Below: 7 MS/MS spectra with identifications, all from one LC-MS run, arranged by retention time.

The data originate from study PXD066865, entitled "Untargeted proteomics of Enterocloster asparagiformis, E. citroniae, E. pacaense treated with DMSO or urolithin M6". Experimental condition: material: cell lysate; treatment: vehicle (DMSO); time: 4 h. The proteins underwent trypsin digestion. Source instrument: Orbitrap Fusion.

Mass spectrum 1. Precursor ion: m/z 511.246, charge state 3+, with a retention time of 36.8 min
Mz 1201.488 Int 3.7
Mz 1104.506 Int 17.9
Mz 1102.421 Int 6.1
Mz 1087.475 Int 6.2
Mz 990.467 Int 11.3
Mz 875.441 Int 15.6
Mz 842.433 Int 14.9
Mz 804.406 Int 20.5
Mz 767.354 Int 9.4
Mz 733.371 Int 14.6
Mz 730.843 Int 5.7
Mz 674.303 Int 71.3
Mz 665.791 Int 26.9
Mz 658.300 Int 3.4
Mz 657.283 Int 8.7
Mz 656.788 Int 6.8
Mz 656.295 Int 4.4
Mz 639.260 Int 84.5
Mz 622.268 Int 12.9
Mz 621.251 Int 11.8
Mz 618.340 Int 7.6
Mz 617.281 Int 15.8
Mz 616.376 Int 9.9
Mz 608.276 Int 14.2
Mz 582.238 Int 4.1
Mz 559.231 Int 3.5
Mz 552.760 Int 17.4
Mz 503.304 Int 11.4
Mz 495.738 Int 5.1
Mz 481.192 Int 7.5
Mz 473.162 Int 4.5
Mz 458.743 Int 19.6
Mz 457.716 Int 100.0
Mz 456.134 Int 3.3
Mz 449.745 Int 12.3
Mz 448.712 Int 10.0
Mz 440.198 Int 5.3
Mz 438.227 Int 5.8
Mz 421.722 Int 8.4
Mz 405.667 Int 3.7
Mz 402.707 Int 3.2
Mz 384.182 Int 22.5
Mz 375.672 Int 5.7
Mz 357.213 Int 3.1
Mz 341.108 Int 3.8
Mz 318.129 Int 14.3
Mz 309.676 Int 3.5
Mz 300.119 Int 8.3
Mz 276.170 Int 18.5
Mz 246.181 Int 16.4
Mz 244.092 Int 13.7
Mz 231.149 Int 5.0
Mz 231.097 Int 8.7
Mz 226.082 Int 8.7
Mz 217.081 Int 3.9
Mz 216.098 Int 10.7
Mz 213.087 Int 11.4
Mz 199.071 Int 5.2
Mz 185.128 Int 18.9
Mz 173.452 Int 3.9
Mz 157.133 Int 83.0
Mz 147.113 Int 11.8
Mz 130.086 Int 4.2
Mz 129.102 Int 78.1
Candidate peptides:
#1 ALNENDAADDKEVK - 99%
Explained peaks:
m/z 157.133: a2
m/z 129.102: y1-H2O
m/z 674.303: y12²⁺
m/z 665.791: y12-NH3²⁺
m/z 804.406: y7
m/z 185.128: b2
m/z 1104.506: y10
m/z 552.760: y10²⁺
m/z 246.181: y2
m/z 617.281: y11²⁺
m/z 875.441: y8
m/z 733.371: y6
m/z 608.276: y11-H2O²⁺
m/z 244.092: internal NE
m/z 147.113: y1
m/z 990.467: y9
m/z 216.098: internal NE-CO
m/z 226.082: internal NE-H2O
m/z 657.283: b6
m/z 618.340: y5
m/z 1087.475: y10-NH3
m/z 438.227: y8²⁺
m/z 730.843: y13²⁺
m/z 495.738: y9²⁺
m/z 473.162: internal NEND
m/z 130.086: y1-NH3
m/z 309.676: y5²⁺
m/z 402.707: y7²⁺
m/z 357.213: y3-H2O

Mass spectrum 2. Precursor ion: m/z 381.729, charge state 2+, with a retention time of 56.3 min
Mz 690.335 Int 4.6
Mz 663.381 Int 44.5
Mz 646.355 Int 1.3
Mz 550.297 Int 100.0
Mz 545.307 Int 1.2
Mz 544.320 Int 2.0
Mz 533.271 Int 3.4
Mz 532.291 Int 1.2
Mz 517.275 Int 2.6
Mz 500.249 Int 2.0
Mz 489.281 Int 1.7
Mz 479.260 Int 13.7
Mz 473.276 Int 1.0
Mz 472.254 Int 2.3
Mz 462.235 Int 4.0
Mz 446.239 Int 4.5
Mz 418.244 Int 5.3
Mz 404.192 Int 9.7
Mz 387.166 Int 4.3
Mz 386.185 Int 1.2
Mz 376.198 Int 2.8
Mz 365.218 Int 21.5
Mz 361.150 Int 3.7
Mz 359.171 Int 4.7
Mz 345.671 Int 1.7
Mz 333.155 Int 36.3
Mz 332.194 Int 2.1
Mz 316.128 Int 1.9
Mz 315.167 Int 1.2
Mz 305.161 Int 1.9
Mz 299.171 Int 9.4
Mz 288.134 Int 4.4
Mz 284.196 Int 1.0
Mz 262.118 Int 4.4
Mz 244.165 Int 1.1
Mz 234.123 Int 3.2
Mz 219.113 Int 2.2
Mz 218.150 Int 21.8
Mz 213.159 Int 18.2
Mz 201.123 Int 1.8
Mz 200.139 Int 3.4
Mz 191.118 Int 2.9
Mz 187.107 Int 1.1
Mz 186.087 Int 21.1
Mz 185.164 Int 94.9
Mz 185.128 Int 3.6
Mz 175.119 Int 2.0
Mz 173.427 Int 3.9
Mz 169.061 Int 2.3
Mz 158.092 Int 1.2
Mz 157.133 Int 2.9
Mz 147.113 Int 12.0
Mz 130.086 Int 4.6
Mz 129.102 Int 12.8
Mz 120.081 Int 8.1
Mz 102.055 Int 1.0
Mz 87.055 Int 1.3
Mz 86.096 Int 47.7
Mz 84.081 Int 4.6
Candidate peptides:
#1 VLANFAK - 99%
Explained peaks:
m/z 550.297: y5
m/z 185.164: a2
m/z 86.096: L/I immonium
m/z 663.381: y6
m/z 333.155: internal ANF
m/z 218.150: y2
m/z 365.218: y3
m/z 186.087: internal AN
m/z 213.159: b2
m/z 479.260: y4
m/z 129.102: y1-H2O
m/z 147.113: y1
m/z 404.192: internal ANFA
m/z 299.171: internal LAN
m/z 120.081: F immonium
m/z 84.081: K-NH3 immonium
m/z 130.086: y1-NH3
m/z 446.239: internal LANF
m/z 262.118: internal NF
m/z 462.235: y4-NH3
m/z 185.128: internal LA
m/z 533.271: y5-NH3
m/z 200.139: y2-H2O
m/z 234.123: internal NF-CO
m/z 157.133: internal LA-CO
m/z 191.118: internal FA-CO
m/z 219.113: internal FA
m/z 332.194: y6²⁺
m/z 201.123: y2-NH3
m/z 646.355: y6-NH3
m/z 87.055: N immonium
m/z 545.307: b5
m/z 158.092: internal AN-CO
m/z 284.196: b3

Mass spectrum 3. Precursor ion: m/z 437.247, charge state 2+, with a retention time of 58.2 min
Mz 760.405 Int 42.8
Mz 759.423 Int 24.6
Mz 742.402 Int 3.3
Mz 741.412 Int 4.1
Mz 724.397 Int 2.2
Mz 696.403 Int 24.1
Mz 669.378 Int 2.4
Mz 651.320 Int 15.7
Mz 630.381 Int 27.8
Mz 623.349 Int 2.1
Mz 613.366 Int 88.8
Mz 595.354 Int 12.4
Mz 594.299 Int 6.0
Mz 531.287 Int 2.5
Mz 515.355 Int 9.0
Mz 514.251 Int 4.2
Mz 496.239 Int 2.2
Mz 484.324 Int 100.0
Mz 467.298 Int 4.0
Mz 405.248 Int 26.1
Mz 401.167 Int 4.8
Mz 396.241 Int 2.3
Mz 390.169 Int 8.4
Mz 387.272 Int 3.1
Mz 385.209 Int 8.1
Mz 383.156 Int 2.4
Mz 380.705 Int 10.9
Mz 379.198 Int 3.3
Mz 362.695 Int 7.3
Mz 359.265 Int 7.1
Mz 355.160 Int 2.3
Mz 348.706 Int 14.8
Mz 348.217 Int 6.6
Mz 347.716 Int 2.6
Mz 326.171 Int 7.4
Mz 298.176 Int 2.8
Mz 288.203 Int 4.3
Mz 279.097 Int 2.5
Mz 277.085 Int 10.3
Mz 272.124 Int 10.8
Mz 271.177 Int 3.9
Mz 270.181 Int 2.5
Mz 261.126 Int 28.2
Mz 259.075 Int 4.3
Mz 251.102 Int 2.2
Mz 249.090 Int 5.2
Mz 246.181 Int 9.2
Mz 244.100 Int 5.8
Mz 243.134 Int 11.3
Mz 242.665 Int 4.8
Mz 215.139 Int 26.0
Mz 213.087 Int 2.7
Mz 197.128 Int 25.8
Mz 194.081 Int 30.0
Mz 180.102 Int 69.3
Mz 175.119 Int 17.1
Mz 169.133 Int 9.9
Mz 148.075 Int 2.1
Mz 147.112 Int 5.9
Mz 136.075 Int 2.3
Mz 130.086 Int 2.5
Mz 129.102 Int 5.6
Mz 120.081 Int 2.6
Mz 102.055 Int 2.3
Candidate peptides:
#1 IM[+15.9949]EPVIR - 99%
Explained peaks:
m/z 484.324: y4
m/z 613.366: y5
m/z 760.405: y6
m/z 261.126: b2
m/z 405.248: parent-CH4SO²⁺
m/z 197.128: b2-CH4SO
m/z 696.403: y6-CH4SO
m/z 175.119: y1
m/z 348.706: y6-CH4SO²⁺
m/z 595.354: y5-H2O
m/z 380.705: y6²⁺
m/z 277.085: internal M[+15.9949]E
m/z 390.169: b3
m/z 326.171: b3-CH4SO
m/z 249.090: internal M[+15.9949]E-CO
m/z 242.665: y4²⁺
m/z 288.203: y2
m/z 259.075: internal M[+15.9949]E-H2O
m/z 467.298: y4-NH3
m/z 271.177: y2-NH3
m/z 387.272: y3
m/z 102.055: E immonium

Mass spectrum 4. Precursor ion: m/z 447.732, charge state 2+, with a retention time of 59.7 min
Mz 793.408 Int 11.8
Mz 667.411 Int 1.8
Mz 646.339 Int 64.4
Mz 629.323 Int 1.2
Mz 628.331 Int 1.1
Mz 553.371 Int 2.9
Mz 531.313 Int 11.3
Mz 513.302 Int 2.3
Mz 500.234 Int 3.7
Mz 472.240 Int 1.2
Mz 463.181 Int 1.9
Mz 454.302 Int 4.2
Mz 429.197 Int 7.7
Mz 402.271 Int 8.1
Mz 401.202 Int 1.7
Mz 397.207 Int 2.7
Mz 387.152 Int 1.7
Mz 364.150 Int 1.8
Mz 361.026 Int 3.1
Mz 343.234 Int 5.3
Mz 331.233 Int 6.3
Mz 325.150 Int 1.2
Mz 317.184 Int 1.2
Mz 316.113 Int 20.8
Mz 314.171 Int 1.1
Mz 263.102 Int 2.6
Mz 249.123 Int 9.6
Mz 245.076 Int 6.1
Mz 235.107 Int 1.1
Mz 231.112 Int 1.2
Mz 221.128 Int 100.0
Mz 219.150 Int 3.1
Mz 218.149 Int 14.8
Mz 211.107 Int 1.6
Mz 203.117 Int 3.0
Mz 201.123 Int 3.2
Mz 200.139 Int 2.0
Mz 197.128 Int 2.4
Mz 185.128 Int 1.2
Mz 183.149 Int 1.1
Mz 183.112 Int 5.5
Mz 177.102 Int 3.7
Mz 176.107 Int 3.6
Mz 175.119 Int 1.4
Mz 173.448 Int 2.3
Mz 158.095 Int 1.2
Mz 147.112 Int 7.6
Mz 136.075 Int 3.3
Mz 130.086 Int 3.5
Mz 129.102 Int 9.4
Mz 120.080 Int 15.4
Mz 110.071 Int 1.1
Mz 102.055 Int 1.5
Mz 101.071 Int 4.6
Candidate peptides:
#1 TFDEALAK - 99%
Explained peaks:
m/z 221.128: a2
m/z 646.339: y6
m/z 316.113: internal DEA
m/z 120.080: F immonium
m/z 218.149: y2
m/z 793.408: y7
m/z 531.313: y5
m/z 249.123: b2
m/z 129.102: y1-H2O
m/z 402.271: y4
m/z 429.197: internal DEAL
m/z 147.112: y1
m/z 331.233: y3
m/z 245.076: internal DE
m/z 130.086: y1-NH3
m/z 201.123: y2-NH3
m/z 219.150: y2 13C
m/z 397.207: y7²⁺
m/z 263.102: internal FD
m/z 513.302: y5-H2O
m/z 200.139: y2-H2O
m/z 463.181: internal FDEA
m/z 364.150: b3
m/z 102.055: E immonium
m/z 231.112: b2-H2O
m/z 185.128: internal AL
m/z 235.107: internal FD-CO
m/z 314.171: internal EAL
m/z 628.331: y6-H2O

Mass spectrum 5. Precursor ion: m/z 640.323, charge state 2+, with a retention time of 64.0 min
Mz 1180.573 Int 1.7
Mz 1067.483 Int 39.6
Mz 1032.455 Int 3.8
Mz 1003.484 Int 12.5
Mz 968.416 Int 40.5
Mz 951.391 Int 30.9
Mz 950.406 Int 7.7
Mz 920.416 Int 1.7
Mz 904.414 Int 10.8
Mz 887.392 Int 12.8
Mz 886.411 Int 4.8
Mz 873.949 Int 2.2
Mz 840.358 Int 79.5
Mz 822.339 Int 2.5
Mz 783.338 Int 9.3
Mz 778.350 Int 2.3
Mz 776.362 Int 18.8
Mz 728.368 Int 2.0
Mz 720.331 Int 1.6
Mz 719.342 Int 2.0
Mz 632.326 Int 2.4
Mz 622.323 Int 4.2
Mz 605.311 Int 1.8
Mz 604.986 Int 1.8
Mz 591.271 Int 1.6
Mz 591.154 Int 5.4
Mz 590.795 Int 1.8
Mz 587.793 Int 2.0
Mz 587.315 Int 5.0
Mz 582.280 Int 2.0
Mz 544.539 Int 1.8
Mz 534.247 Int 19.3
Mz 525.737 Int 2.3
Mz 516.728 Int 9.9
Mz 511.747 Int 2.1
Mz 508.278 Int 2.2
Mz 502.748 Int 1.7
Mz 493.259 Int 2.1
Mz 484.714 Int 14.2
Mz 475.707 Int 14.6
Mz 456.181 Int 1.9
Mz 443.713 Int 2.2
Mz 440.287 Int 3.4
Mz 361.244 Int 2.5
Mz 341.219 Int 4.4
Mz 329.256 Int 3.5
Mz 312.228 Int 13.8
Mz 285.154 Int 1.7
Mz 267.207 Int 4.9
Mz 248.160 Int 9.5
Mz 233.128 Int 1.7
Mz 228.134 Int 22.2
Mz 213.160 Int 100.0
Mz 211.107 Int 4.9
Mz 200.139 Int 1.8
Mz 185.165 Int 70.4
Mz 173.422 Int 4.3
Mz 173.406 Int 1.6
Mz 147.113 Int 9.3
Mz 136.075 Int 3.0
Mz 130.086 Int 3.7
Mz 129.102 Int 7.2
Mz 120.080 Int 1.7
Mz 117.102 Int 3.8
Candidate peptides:
#1 VLVQGC[+58.0055]NM[+15.9949]ITK - 90%
Explained peaks:
m/z 213.160: b2
m/z 840.358: y7
m/z 185.165: a2
m/z 968.416: y8
m/z 1067.483: y9
m/z 951.391: y8-NH3
m/z 228.134: internal VQ
m/z 534.247: y9²⁺
m/z 776.362: y7-CH4SO
m/z 475.707: y8-H2O²⁺
m/z 484.714: y8²⁺
m/z 312.228: b3
m/z 1003.484: y9-CH4SO
m/z 904.414: y8-CH4SO
m/z 248.160: y2
m/z 147.113: y1
m/z 783.338: y6
m/z 950.406: y8-H2O
m/z 129.102: y1-H2O
m/z 341.219: internal LVQ
m/z 622.323: y5
m/z 130.086: y1-NH3
m/z 440.287: b4
m/z 361.244: y3
m/z 525.737: y9-NH3²⁺
m/z 508.278: y4
m/z 719.342: y6-CH4SO
m/z 582.280: y10-NH3²⁺
m/z 200.139: internal VQ-CO
m/z 1180.573: y10
m/z 285.154: internal VQG

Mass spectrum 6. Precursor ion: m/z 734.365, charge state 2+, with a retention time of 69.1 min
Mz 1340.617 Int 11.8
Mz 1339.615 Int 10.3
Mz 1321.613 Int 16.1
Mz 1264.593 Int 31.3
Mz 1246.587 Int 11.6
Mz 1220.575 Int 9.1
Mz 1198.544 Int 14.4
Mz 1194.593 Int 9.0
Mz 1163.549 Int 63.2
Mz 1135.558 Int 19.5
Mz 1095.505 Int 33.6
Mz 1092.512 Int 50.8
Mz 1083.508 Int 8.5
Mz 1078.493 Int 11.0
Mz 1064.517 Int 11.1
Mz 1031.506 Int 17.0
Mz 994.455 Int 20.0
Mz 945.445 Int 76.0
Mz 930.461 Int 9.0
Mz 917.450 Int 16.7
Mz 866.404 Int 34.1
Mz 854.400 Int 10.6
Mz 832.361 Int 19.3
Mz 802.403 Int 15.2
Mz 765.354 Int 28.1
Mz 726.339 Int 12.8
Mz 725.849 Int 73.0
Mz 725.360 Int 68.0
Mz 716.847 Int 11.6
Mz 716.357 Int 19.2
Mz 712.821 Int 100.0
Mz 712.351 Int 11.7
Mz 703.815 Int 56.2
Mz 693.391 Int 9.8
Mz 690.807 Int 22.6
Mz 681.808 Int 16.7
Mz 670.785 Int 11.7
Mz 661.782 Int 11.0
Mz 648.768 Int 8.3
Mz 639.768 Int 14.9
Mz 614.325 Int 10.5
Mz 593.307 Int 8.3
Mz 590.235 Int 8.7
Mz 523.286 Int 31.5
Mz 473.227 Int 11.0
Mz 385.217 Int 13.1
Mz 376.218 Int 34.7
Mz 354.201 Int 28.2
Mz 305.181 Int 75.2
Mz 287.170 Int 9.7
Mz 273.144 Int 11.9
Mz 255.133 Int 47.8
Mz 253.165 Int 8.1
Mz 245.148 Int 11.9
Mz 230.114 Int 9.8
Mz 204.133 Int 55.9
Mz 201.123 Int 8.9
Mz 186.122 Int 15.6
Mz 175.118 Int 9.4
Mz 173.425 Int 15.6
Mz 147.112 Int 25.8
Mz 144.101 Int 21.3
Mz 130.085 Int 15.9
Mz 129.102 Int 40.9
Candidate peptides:
#1 LRDTQC[+58.0055]GLFATGK - 90%
Explained peaks:
m/z 945.445: b8
m/z 305.181: y3
m/z 725.849: parent-NH3²⁺
m/z 725.360: parent-H2O²⁺
m/z 1163.549: b10
m/z 204.133: y2
m/z 1092.512: b9
m/z 129.102: y1-H2O
m/z 376.218: y4
m/z 523.286: y5
m/z 1264.593: b11
m/z 147.112: y1
m/z 1135.558: a10
m/z 832.361: b7
m/z 917.450: a8
m/z 1321.613: b12
m/z 130.085: y1-NH3
m/z 186.122: y2-H2O
m/z 1198.544: y11
m/z 385.217: b3
m/z 1246.587: b11-H2O
m/z 1064.517: a9
m/z 473.227: b8²⁺
m/z 854.400: y8
m/z 614.325: b5
m/z 693.391: y7
m/z 230.114: internal TQ
m/z 287.170: y3-H2O
m/z 1083.508: y10
m/z 253.165: b2-NH3

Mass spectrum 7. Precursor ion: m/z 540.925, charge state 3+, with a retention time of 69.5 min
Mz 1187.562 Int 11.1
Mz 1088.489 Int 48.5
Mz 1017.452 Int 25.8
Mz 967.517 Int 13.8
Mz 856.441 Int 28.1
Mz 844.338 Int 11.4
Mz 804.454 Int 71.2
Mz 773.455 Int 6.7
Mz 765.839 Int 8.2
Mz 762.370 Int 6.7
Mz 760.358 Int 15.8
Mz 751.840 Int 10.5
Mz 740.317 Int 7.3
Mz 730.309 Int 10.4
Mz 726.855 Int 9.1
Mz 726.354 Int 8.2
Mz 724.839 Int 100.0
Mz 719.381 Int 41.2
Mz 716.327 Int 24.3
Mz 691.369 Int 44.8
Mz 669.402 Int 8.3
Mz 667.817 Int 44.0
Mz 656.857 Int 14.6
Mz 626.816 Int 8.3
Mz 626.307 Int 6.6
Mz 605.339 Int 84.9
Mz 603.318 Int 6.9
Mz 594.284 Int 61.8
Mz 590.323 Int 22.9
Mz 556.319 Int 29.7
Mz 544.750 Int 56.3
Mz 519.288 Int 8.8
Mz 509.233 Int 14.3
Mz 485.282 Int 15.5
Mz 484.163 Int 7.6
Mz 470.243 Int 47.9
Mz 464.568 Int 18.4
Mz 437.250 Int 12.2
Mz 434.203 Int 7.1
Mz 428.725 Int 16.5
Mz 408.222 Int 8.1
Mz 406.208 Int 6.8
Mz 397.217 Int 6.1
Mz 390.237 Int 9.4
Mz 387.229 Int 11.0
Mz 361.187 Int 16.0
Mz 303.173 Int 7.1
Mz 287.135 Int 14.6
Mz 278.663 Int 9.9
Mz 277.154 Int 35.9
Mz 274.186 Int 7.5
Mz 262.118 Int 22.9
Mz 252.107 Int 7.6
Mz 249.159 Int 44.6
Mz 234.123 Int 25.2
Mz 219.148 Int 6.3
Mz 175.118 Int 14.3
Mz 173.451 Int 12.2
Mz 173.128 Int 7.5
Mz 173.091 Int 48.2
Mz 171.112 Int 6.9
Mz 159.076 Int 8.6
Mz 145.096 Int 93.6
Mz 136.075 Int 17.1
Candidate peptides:
#1 TANFVAC[+58.0055]HNPAYVR - 90%
Explained peaks:
m/z 724.839: y12²⁺
m/z 145.096: a2
m/z 605.339: y5
m/z 594.284: y10²⁺
m/z 544.750: y9²⁺
m/z 1088.489: y9
m/z 173.091: b2
m/z 667.817: y11²⁺
m/z 719.381: y6
m/z 856.441: y7
m/z 1017.452: y8
m/z 234.123: internal NF-CO
m/z 716.327: y12-NH3²⁺
m/z 262.118: internal NF
m/z 136.075: Y immonium
m/z 428.725: y7²⁺
m/z 361.187: internal NFV
m/z 760.358: y13²⁺
m/z 287.135: b3
m/z 175.118: y1
m/z 509.233: y8²⁺
m/z 437.250: y3
m/z 1187.562: y10
m/z 751.840: y13-NH3²⁺
m/z 252.107: internal HN
m/z 484.163: internal AC[+58.0055]HN
m/z 274.186: y2
m/z 303.173: y5²⁺
m/z 434.203: b4
m/z 171.112: internal VA
m/z 406.208: a4